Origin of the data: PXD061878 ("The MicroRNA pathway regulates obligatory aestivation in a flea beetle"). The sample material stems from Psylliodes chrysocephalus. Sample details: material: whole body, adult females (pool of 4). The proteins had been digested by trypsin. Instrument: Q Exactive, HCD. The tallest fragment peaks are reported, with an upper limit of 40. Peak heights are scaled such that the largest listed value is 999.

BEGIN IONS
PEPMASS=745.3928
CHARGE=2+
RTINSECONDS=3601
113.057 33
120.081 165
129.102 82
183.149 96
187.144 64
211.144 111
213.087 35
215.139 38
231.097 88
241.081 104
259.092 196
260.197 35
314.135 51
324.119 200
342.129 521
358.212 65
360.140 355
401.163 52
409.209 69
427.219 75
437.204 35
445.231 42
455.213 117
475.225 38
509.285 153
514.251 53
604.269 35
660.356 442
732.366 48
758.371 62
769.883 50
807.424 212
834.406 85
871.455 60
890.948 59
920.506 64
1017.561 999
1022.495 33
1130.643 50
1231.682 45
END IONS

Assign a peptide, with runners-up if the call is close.
EETLPLFPSSEIK, probability 99%

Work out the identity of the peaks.
imm. F (120.081); y1-H2O (129.102); int(LP-CO) (183.149); int(TL-CO) (187.144); int(LP) (211.144); int(TL) (215.139); a2 (231.097); b2-H2O (241.081); b2 (259.092); y2 (260.197); b3-H2O (342.129); int(PLF) (358.212); b3 (360.140); b4-H2O (455.213); y9++ (509.285); int(PSSEI) (514.251); y6 (660.356); y7 (807.424); y8 (920.506); y9 (1017.561); y10 (1130.643); y11 (1231.682)